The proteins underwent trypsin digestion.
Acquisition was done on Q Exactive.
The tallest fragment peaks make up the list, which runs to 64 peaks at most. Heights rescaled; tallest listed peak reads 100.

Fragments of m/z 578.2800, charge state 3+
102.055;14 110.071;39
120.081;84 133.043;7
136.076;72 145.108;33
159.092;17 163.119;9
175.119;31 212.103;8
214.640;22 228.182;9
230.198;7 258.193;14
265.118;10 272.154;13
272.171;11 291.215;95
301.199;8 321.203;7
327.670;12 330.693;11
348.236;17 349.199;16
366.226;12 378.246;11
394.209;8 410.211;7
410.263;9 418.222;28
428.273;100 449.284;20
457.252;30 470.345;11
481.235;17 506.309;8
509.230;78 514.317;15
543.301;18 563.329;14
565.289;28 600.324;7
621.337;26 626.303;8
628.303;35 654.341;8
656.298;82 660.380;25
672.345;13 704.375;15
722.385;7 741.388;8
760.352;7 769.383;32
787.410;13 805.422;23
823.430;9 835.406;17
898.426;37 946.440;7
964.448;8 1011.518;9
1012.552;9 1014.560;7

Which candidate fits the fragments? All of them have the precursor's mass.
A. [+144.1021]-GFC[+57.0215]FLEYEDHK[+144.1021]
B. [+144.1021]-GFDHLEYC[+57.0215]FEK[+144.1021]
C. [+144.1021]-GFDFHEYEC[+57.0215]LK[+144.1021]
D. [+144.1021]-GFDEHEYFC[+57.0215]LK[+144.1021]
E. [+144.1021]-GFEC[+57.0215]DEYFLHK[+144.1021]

A, i.e. [+144.1021]-GFC[+57.0215]FLEYEDHK[+144.1021]. A count of matched b and y ions gives 13 for A, 2 for B, 2 for C, 2 for D and 5 for E.

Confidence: almost certain
Peak identities: imm(E) = 102.055 | imm(H) = 110.071 | imm(F) = 120.081 | imm(C(cam)) = 133.043 | imm(Y) = 136.076 | cleaved tag = 145.108 | y2++ = 214.640 | y3++ = 272.154 | y1+ = 291.215 | a2+ = 321.203 | y4-H2O++ = 327.670 | b2+ = 349.199 | y2-H2O+ = 410.263 | y2+ = 428.273 | a3+ = 481.235 | b3+ = 509.230 | y3+ = 543.301 | a4+ = 628.303 | b4+ = 656.298 | y4+ = 672.345 | a5+ = 741.388 | b5+ = 769.383 | y5+ = 835.406 | b6+ = 898.426 | y6-H2O+ = 946.440 | y6+ = 964.448